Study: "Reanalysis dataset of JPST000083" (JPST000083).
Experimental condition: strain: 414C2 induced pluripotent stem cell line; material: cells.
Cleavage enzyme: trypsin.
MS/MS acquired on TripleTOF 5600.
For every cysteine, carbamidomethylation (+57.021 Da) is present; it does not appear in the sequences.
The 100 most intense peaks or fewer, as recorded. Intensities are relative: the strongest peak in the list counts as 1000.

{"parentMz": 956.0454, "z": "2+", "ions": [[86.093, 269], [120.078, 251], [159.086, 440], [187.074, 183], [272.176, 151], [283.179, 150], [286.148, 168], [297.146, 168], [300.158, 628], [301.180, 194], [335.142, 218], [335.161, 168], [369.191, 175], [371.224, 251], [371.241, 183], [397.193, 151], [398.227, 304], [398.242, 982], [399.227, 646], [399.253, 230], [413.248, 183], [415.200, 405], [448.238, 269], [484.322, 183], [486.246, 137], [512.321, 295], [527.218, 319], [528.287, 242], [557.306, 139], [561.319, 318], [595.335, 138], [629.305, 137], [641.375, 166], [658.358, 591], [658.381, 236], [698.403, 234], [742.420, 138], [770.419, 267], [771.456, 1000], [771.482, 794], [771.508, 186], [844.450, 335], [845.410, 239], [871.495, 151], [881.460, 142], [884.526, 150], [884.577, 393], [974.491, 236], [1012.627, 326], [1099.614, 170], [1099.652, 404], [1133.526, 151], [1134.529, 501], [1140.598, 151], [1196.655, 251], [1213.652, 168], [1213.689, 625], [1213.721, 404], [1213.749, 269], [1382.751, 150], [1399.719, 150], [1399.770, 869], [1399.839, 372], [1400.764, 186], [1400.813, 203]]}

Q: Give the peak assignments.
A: y3+ at 448.238, y4+ at 561.319, y6+ at 771.456, y7+ at 884.526, y9+ at 1099.614, y10+ at 1213.689, y11+ at 1399.770, b3+ at 300.158, b4+ at 399.227, b6+ at 698.403, b10+ at 1140.598, y10-NH3+ at 1196.655, y11-NH3+ at 1382.751, b8-H2O+ at 881.460, y11+ M+1 at 1400.764

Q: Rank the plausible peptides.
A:
#1 LADVLWNSQIPLLICR | confident, 99%

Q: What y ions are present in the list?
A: y3, y4, y6, y7, y9, y10 and y11.

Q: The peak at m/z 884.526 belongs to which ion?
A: The m/z 884.526 peak is y7+, meaning the last 7 residues (IPLLICR), charge 1+.

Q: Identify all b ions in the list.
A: b3, b4, b6 and b10.